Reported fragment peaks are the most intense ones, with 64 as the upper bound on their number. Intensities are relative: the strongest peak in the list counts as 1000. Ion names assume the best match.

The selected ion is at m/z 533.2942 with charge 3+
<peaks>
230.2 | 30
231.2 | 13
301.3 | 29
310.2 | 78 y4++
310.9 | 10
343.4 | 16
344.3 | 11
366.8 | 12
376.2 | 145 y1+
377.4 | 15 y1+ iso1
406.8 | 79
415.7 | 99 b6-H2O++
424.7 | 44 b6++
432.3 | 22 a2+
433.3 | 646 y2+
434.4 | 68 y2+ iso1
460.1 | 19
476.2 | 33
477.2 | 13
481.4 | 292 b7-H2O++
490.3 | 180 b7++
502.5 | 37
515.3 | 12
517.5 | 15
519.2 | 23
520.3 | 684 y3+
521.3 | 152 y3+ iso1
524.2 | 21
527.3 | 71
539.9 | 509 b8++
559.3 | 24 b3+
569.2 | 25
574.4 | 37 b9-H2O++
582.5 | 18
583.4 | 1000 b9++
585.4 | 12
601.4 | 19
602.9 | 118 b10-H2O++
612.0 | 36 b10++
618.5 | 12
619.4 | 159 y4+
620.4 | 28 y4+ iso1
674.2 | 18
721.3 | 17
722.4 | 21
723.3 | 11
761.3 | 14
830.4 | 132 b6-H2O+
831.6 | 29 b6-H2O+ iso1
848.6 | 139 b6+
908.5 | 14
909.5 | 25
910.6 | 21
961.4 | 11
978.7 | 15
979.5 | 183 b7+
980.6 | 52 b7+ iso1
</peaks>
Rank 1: (+229.16)-MVVDSSMVSGK(+229.16)
Assignment confidence: near certain
PTMs: a TMT 6/10/11-plex tag on the N-terminus and a TMT 6/10/11-plex tag on K11
Mass error: -0.8 ppm
Intensity explained: 87%
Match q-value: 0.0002
Source protein: Tenascin (PAPYR_951, A0ABQ8UT77)
Location: 794-804
Order taken from the database: M1-V3, D4-S6

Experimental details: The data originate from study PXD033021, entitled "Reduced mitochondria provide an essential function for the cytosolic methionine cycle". The sample was sourced from Paratrimastix pyriformis. Experimental condition: material: cells; tmt channels: differential centrifugation subcellular fractions (LOPIT). Digested with trypsin. The instrument was Orbitrap Fusion, and the fragmentation method was CID. Fragments were measured at unit resolution, so match them within 0.5 m/z.